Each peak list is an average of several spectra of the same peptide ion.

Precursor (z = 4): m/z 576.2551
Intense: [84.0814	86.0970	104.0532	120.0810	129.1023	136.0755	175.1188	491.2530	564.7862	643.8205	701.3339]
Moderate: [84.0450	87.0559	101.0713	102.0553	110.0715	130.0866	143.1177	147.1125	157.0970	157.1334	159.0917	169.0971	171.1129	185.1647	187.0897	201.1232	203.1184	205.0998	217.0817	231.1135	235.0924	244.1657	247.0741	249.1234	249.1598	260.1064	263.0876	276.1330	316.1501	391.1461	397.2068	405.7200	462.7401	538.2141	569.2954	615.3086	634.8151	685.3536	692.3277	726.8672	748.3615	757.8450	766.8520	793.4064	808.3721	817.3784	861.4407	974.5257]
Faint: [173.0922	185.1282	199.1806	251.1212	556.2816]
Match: MMQFMTMDGTFGNPASRSHR, probability 99%
Modified residues: none
Calculated mass: 2300.9911 Da
Protein: Cysteine desulfurase IscS (iscS, P0A6B7)
Position in protein: 23-42
Protein's organism: Escherichia coli
Peak assignments: imm(Q-NH3) at 84.0450, imm(N) at 87.0559, imm(Q) at 101.0713, imm(M) at 104.0532, imm(H) at 110.0715, imm(F) at 120.0810, int. PA at 169.0971, y1 at 175.1188, int. FG at 205.0998, int. TF-H2O at 231.1135, a2 at 235.0924, int. MD at 247.0741, int. TF at 249.1234, int. MQ at 260.1064, b2 at 263.0876, int. QF at 276.1330, b3 at 391.1461, y7-NH3++ at 397.2068, y7++ at 405.7200, y8++ at 462.7401, y9++ at 491.2530, b4 at 538.2141, y10++ at 564.7862, y11++ at 615.3086, y12-H2O++ at 634.8151, y12++ at 643.8205, y13-H2O++ at 692.3277, y13++ at 701.3339, y14-H2O++ at 757.8450, y14++ at 766.8520, y7-NH3 at 793.4064, y15-H2O++ at 808.3721, y15++ at 817.3784

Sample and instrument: The sample under study is from Escherichia coli. Ions fragmented via HCD.